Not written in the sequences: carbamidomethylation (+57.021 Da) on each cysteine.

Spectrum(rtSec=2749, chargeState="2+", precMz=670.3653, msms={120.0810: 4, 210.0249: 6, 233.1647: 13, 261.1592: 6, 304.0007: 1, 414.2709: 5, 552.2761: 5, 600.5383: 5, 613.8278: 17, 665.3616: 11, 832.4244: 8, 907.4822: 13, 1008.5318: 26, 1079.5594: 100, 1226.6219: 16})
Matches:
* FLTETVFAAVNK (low, 60%)
Measured neutral mass: 1338.716 Da
Assignments: 261.1592 b2, 1079.5594 b10, 233.1647 a2, 120.0810 imm F

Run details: Protease for the digest: trypsin. The instrument used was Q Exactive.